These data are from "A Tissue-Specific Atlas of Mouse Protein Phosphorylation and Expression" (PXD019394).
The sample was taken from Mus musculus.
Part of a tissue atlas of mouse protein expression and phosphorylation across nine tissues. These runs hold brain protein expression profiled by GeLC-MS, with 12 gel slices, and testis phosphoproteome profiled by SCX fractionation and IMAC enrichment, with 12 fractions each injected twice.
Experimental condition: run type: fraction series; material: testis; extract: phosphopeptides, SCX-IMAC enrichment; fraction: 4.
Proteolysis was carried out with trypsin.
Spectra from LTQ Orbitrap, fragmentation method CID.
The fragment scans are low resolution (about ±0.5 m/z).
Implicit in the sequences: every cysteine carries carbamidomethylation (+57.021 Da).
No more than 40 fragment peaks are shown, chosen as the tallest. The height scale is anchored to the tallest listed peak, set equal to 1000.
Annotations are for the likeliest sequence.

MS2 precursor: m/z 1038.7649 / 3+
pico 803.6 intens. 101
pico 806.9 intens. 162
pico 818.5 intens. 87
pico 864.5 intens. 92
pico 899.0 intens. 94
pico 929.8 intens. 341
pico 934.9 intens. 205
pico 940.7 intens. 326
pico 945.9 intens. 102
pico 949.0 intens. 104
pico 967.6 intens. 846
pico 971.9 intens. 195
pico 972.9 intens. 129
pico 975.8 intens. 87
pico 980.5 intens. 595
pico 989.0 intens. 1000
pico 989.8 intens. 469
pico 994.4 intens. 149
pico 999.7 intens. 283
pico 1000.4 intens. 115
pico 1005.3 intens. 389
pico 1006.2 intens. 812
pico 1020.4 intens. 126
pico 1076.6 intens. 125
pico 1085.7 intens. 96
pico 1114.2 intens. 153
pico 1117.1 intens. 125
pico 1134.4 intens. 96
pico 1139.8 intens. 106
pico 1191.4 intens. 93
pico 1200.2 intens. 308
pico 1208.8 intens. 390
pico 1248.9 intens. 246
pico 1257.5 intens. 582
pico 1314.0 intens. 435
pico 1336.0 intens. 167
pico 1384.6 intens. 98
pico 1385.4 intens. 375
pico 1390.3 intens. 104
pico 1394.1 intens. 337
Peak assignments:
  1085.7 y18^2
  1200.2 y20^2 +ND
  1257.5 y21^2 +D
  1314.0 y22^2 +I
  1394.1 y23^2 +C
  929.8 y23^3
  967.6 y24^3 +I
  1384.6 b23^2
  1076.6 y18-H2O^2
  1208.8 y21-H3PO4^2
  1006.2 prec-H3PO4^3
Candidate sequences:
1. DVICIDNDSAS[Phospho]EELTEKDTQES[Phospho]QSLK - 15%
2. DVICIDNDSAS[Phospho]EELTEKDTQESQS[Phospho]LK - 10%
3. DVICIDNDS[Phospho]ASEELTEKDTQES[Phospho]QSLK - 10%
4. DVICIDNDS[Phospho]ASEELTEKDTQESQS[Phospho]LK - 5%
Neutral mass: 3113.273 Da